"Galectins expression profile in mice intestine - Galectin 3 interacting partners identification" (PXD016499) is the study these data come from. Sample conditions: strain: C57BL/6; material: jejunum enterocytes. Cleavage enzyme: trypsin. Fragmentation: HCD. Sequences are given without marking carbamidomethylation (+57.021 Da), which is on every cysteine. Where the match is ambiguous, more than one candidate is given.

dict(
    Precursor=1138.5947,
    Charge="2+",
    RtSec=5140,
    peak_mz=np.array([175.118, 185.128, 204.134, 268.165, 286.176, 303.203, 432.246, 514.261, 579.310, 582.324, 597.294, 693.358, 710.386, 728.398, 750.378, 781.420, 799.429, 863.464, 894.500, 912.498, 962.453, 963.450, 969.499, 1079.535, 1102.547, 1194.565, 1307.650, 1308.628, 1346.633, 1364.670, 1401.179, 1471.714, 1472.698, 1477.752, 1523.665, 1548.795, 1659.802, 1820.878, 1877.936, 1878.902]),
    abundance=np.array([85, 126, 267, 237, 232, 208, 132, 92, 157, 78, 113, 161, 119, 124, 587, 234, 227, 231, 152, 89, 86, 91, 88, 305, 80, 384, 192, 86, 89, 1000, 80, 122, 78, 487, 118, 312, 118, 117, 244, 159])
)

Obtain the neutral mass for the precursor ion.
Evaluating 2 × (m/z − 1.00728) gives 2275.175 Da.

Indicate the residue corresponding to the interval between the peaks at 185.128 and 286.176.
Taking the difference yields 101.048, in agreement with threonine (T), residue mass 101.048.

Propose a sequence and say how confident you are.
LATLGGSQALGLDSEIGNFEVGK, probability 99%

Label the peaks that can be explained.
b2+ at 185.128; y2+ at 204.134; b3-H2O+ at 268.165; b3+ at 286.176; y3+ at 303.203; y4+ at 432.246; y5+ at 579.310; b7-H2O+ at 582.324; y6+ at 693.358; b8-H2O+ at 710.386; b8+ at 728.398; y7+ at 750.378; b9-H2O+ at 781.420; b9+ at 799.429; y8+ at 863.464; b10-H2O+ at 894.500; y10+ at 1079.535; y11+ at 1194.565; y12+ at 1307.650; y13+ at 1364.670; y14+ at 1477.752; y15+ at 1548.795; y19+ at 1877.936

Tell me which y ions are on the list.
y2, y3, y4, y5, y6, y7, y8, y10, y11, y12, y13, y14, y15 and y19.